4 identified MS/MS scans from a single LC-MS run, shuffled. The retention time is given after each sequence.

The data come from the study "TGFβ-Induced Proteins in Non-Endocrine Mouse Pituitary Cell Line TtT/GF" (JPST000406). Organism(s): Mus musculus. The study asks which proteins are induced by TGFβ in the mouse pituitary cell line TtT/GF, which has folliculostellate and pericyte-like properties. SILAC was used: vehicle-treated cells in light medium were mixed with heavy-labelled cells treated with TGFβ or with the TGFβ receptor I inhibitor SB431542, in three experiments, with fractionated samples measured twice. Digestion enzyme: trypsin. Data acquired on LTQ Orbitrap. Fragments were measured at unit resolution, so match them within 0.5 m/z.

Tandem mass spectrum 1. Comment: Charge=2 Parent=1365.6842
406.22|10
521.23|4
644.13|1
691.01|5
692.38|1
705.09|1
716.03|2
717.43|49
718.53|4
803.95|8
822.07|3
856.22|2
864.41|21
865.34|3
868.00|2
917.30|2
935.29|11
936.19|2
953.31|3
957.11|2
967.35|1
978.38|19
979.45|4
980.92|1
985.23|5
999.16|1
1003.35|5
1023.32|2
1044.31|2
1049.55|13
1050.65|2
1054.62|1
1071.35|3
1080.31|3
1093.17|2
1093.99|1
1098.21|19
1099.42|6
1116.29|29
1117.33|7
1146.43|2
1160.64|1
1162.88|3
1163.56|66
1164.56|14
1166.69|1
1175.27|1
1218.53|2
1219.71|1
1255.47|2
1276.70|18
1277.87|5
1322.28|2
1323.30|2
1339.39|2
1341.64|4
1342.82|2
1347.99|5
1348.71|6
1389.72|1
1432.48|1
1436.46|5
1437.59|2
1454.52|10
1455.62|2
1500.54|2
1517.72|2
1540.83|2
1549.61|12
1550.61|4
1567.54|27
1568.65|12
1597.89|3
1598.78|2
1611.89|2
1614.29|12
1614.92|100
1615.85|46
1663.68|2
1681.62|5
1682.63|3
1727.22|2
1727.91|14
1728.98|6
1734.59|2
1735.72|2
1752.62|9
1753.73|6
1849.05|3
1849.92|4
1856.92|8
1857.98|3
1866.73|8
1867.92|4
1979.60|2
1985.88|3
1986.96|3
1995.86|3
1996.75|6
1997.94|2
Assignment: MYSYVTEELPQLINANFPVDPQR(+6)
P(correct): 99%
Labelled peaks: {"y3": 406.22, "y4": 521.23, "y6": 717.43, "y6 isotope": 718.53, "b7-H2O": 856.22, "y7": 864.41, "y7 isotope": 865.34, "y8": 978.38, "y8 isotope": 979.45, "b8-H2O": 985.23, "b8": 1003.35, "y9": 1049.55, "y9 isotope": 1050.65, "b9-H2O": 1098.21, "b9": 1116.29, "b9 isotope": 1117.33, "y10-NH3": 1146.43, "y10": 1163.56, "y10 isotope": 1164.56, "y11": 1276.70, "y11 isotope": 1277.87, "b11": 1341.64, "b11 isotope": 1342.82, "b12": 1454.52, "b12 isotope": 1455.62, "b13-H2O": 1549.61, "b13": 1567.54, "b13 isotope": 1568.65, "y14-NH3": 1597.89, "y14-NH3 isotope": 1598.78, "y14": 1614.92, "y14 isotope": 1615.85, "b14": 1681.62, "b14 isotope": 1682.63, "y15": 1727.91, "y15 isotope": 1728.98, "b15": 1752.62, "b15 isotope": 1753.73, "b16-NH3": 1849.92, "y16": 1856.92, "y16 isotope": 1857.98, "b16": 1866.73, "b16 isotope": 1867.92, "b17-H2O": 1995.86, "b17-NH3": 1996.75, "b17-NH3 isotope": 1997.94}
Elution time: 103.8 minutes

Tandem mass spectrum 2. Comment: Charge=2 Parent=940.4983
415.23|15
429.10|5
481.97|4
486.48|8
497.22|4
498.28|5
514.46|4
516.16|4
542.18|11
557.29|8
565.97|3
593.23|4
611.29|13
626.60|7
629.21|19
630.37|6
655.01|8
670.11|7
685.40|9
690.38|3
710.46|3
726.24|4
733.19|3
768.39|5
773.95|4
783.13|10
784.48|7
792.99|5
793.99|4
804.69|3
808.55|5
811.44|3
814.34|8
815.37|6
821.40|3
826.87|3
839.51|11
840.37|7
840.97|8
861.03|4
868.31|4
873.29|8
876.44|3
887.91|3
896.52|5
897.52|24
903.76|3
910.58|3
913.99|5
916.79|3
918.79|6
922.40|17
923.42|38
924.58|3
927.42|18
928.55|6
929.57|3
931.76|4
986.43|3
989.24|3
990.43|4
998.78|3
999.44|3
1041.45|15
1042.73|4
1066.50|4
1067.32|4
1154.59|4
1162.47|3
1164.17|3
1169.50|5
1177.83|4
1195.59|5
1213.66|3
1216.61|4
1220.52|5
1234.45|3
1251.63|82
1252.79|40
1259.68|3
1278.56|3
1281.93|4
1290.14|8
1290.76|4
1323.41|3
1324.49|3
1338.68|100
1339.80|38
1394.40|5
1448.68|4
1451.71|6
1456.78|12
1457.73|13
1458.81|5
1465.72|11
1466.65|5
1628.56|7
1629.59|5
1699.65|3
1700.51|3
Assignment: GEELLSPLNLEQAAYAR(+6)
P(correct): 99%
Labelled peaks: {"y3": 415.23, "b4": 429.10, "b5": 542.18, "y5": 557.29, "b6-H2O": 611.29, "b6": 629.21, "b6 isotope": 630.37, "y6": 685.40, "b7": 726.24, "y14²⁺": 783.13, "a8": 811.44, "y7": 814.34, "b8-H2O": 821.40, "b8": 839.51, "b8 isotope": 840.37, "y8": 927.42, "y8 isotope": 928.55, "y9": 1041.45, "b10": 1066.50, "y10": 1154.59, "b11": 1195.59, "y11": 1251.63, "y11 isotope": 1252.79, "y12": 1338.68, "y12 isotope": 1339.80, "b14-NH3": 1448.68, "y13": 1451.71, "b14": 1465.72, "b14 isotope": 1466.65}
Elution time: 83.5 minutes

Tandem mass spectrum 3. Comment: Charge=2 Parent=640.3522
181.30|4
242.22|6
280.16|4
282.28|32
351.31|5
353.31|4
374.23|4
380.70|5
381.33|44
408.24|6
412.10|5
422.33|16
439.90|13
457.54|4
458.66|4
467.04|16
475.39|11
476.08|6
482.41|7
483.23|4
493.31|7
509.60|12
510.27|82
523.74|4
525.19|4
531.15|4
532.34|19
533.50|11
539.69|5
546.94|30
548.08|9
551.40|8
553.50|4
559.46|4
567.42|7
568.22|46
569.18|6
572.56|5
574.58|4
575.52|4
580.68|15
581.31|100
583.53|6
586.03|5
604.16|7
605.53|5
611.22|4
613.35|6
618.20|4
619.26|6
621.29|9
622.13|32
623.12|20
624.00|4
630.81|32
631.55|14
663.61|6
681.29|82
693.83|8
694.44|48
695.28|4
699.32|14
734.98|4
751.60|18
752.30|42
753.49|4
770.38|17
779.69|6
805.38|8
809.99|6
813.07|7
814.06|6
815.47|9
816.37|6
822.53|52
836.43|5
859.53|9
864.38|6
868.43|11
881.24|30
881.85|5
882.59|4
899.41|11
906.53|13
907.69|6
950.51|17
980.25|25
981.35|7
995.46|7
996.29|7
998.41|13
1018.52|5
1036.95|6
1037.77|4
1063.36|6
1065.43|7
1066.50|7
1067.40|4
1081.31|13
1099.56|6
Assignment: ESLQQLAEVTR(+6)
P(correct): 99%
Labelled peaks: {"y2": 282.28, "y3": 381.33, "y4-NH3": 493.31, "y4": 510.27, "y9²⁺": 532.34, "b5-H2O": 568.22, "y5": 581.31, "parent-H2O²⁺": 631.55, "b6-H2O": 681.29, "y6": 694.44, "y6 isotope": 695.28, "b6": 699.32, "b7-H2O": 752.30, "b7": 770.38, "y7": 822.53, "b8": 899.41, "y8": 950.51, "b9": 998.41, "b10": 1099.56}
Elution time: 58.9 minutes

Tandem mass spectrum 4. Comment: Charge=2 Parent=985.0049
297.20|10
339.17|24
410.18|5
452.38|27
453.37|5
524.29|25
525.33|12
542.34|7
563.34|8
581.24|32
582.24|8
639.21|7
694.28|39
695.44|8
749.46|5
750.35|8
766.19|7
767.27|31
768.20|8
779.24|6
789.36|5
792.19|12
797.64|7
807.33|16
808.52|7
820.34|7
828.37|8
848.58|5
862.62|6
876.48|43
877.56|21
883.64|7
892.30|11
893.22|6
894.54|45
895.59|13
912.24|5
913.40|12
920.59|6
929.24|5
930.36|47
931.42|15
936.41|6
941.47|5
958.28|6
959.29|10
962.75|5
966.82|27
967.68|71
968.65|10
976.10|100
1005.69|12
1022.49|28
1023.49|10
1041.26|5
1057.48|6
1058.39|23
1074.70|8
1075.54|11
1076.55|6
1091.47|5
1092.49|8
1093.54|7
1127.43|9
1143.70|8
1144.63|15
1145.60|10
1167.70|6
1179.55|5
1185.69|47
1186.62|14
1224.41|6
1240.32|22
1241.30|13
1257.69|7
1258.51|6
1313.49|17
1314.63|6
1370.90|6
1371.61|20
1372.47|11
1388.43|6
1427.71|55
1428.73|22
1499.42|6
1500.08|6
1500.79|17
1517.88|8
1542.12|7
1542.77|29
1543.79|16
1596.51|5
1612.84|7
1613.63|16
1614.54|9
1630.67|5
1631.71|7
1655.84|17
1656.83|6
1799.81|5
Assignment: QGQIDNQYQSLLELGEK(+6)
P(correct): 99%
Labelled peaks: {"b3-NH3": 297.20, "y3": 339.17, "b4-NH3": 410.18, "y4": 452.38, "y4 isotope": 453.37, "b5-H2O": 524.29, "b5": 542.34, "y5-H2O": 563.34, "y5": 581.24, "y5 isotope": 582.24, "b6-NH3": 639.21, "y6": 694.28, "y6 isotope": 695.44, "b7-H2O": 766.19, "b7-NH3": 767.27, "b7-NH3 isotope": 768.20, "y7-H2O": 789.36, "y7": 807.33, "y7 isotope": 808.52, "y14²⁺": 828.37, "y15²⁺": 892.30, "y8": 894.54, "y8 isotope": 895.59, "b8-H2O": 929.24, "b8-NH3": 930.36, "b8-NH3 isotope": 931.42, "parent-H2O²⁺": 976.10, "y9": 1022.49, "y9 isotope": 1023.49, "b9-H2O": 1057.48, "b9-NH3": 1058.39, "b9": 1075.54, "b9 isotope": 1076.55, "y10-H2O": 1167.70, "y10": 1185.69, "y10 isotope": 1186.62, "b11-H2O": 1257.69, "y11": 1313.49, "y11 isotope": 1314.63, "b12-NH3": 1371.61, "b12-NH3 isotope": 1372.47, "y12": 1427.71, "y12 isotope": 1428.73, "b13-NH3": 1500.79, "b13": 1517.88, "y13": 1542.77, "y13 isotope": 1543.79, "b14-H2O": 1612.84, "b14-NH3": 1613.63, "b14-NH3 isotope": 1614.54, "b14": 1630.67, "y14": 1655.84, "y14 isotope": 1656.83, "b16-NH3": 1799.81}
Elution time: 75.1 minutes